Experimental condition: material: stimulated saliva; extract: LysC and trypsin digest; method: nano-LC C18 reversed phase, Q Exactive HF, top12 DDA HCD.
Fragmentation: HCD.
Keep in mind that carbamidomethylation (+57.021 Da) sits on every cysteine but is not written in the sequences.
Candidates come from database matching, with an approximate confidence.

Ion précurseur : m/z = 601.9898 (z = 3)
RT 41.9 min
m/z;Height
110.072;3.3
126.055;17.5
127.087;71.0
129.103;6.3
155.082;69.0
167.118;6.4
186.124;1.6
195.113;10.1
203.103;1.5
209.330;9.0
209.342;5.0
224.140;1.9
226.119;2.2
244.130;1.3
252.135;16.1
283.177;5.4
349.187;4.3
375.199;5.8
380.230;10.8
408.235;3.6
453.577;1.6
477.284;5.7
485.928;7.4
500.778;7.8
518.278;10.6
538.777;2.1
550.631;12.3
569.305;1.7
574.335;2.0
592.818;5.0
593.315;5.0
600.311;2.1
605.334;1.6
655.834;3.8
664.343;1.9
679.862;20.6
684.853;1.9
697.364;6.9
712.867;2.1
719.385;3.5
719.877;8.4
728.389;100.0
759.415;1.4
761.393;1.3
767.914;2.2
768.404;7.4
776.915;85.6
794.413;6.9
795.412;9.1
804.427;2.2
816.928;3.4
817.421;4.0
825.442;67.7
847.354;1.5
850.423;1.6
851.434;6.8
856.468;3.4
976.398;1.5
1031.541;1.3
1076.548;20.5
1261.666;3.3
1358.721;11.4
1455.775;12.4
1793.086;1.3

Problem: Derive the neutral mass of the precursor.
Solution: Evaluating 3 × (m/z − 1.00728) gives 1802.948 Da.

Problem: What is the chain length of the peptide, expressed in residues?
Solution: The peptide has 19 residues.

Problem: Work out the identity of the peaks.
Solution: 375.199 is y4, 697.364 is y7 +PPQ, 794.413 is y8 +P, 851.434 is y9 +G, 1076.548 is y11 +PQ, 538.777 is y11^2, 1261.666 is y13 +GK, 1358.721 is y14 +P, 679.862 is y14^2, 1455.775 is y15 +P, 728.389 is y15^2, 776.915 is y16^2 +P, 518.278 is y16^3, 825.442 is y17^2 +P, 550.631 is y17^3, 155.082 is b2 +GP, 252.135 is b3 +P, 349.187 is b4 +P, 600.311 is b7 +PPG, 129.103 is y1-H2O, 244.130 is y2-NH3, 719.877 is y15-NH3^2, 768.404 is y16-NH3^2, 816.928 is y17-NH3^2, 127.087 is a2, 224.140 is a3, 167.118 is int. PP-CO, 186.124 is int. GK, 195.113 is int. PP, 226.119 is int. PQ, 283.177 is int. PGK, 380.230 is int. PPGK, 477.284 is int. PPPGK, 574.335 is int. PPPPGK

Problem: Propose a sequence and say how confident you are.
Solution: GPPPPPGKPQGPPPQGGNK [99%]